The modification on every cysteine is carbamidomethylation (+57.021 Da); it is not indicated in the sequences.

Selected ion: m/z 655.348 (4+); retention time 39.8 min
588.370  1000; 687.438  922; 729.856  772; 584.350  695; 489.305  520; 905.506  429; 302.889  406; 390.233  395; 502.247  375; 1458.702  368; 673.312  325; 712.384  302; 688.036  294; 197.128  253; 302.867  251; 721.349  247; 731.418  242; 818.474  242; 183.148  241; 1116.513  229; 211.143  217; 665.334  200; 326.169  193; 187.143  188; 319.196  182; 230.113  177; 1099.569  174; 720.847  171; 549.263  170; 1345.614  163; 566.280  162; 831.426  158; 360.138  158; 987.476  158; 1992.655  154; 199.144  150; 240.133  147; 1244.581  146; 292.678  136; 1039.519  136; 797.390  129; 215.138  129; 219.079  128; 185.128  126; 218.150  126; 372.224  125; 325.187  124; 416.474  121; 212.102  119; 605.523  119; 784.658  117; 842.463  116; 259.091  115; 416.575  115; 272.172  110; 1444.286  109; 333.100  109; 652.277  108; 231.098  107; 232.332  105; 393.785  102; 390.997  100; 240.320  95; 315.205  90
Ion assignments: 218.150 = y2 +AK | 319.196 = y3 +T | 390.233 = y4 +A | 489.305 = y5 +V | 588.370 = y6 +V | 687.438 = y7 +V | 818.474 = y8 +M | 905.506 = y9 +S | 215.138 = b2 +IT | 842.463 = b7 | 1099.569 = b9 +QE | 665.334 = b11 2+ +TE | 1458.702 = b12 +E | 729.856 = b12 2+ | 372.224 = y4-H2O | 197.128 = b2-H2O | 325.187 = b3-H2O | 326.169 = b3-NH3 | 720.847 = b12-H2O 2+ | 721.349 = b12-NH3 2+ | 187.143 = a2 | 315.205 = a3 | 185.128 = internal IA | 199.144 = internal VV | 212.102 = internal TQ-H2O | 219.079 = internal SM | 230.113 = internal TQ | 231.098 = internal ET | 259.091 = internal EE | 360.138 = internal ETE
Candidates, best first:
1) ITQETIRQETEEIAASMVVVATAK	99%
Molecular formula: C111H192N30O40S | Calculated monoisotopic mass: 2617.3633 Da | Organism: Mus musculus | Order not fixed by the main ion series: I1-T2, Q3-R7, Q8-E9, T10-E11, I13-A15, A23-K24

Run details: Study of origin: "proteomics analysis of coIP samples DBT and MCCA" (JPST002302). Organism: Mus musculus. Digest: trypsin. Note that the data were acquired on Q Exactive with HCD fragmentation.